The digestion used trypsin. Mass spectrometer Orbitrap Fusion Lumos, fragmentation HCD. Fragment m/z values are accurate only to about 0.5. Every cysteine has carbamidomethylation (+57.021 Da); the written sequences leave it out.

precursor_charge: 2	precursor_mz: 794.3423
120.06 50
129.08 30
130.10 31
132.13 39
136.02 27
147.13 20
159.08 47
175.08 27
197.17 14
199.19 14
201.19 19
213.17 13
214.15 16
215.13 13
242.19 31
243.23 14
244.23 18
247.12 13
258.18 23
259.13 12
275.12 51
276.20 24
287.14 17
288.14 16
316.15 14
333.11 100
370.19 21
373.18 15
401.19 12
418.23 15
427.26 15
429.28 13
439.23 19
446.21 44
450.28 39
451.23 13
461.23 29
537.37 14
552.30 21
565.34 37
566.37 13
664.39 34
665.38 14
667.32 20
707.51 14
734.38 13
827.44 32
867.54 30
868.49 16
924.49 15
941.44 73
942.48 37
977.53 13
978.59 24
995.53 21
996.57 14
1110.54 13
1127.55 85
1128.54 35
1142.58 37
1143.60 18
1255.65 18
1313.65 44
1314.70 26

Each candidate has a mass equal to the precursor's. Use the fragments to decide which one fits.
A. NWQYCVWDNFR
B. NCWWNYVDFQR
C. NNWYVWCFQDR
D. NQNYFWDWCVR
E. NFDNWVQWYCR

B - NCWWNYVDFQR.

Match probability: 99%
Fragment annotation: imm(F) at 120.06; imm(Y) at 136.02; imm(W) at 159.08; y1 at 175.08; a2 at 247.12; b2-17 at 258.18; b2 at 275.12; y5^2+ at 333.11; y3 at 450.28; y3 iso1 at 451.23; b3 at 461.23; y4 at 565.34; y4 iso1 at 566.37; y5 at 664.39; y5 iso1 at 665.38; y6 at 827.44; y7-17 or b6 at 924.49; y7 at 941.44; y7 iso1 at 942.48; y8-17 at 1110.54; y8 at 1127.55; y8 iso1 at 1128.54; y9 at 1313.65; y9 iso1 at 1314.70